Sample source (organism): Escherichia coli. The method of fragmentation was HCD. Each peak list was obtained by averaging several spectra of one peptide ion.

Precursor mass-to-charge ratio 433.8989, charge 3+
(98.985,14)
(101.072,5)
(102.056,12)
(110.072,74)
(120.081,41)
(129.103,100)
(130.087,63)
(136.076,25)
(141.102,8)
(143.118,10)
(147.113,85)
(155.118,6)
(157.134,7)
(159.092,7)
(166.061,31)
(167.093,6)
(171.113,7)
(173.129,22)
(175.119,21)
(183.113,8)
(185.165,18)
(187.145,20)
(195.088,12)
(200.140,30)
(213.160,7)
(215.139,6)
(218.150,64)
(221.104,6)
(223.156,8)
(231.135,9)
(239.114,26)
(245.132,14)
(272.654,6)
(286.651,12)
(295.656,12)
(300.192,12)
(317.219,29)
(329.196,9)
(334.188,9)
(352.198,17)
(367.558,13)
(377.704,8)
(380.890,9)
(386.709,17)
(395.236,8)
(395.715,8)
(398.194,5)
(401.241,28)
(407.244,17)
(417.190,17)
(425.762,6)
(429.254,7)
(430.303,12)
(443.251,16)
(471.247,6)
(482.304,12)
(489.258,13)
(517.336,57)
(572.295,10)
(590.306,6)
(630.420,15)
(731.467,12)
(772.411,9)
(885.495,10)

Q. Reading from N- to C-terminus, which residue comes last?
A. The residue is lysine (K).

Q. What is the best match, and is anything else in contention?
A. THLHT(+79.97)LSLVAK - fairly high, 90%; alternatively THLHTLS(+79.97)LVAK - very low, 10%

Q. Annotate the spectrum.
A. 110.072 imm. H; 129.103 y1-H2O; 130.087 y1-NH3; 143.118 internal-VA-CO; 147.113 y1; 171.113 internal-VA; 185.165 internal-LV-CO; 200.140 y2-H2O; 213.160 internal-LV; 218.150 y2; 221.104 b2-H2O; 239.114 b2; 245.132 b4^2; 286.651 b5-H3PO4^2; 300.192 y3-NH3; 317.219 y3; 334.188 b3-H2O; 352.198 b3; 386.709 b7-H3PO4^2; 401.241 prec-H3PO4^3; 425.762 y8-H3PO4^2; 430.303 y4; 443.251 b8-H3PO4^2; 471.247 b4-H2O; 482.304 y9-H3PO4^2; 489.258 b4; 517.336 y5; 572.295 b5-H3PO4; 630.420 y6; 772.411 b7-H3PO4; 885.495 b8-H3PO4

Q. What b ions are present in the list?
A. b2, b3 and b4.

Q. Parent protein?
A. Nitrogen regulatory protein (ptsN, P69829), residues 119 to 129.

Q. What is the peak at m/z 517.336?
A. It is y5 at m/z 517.336: the last 5 residues (SLVAK), charge 1+.

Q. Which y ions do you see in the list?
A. y1, y2, y3, y4, y5 and y6.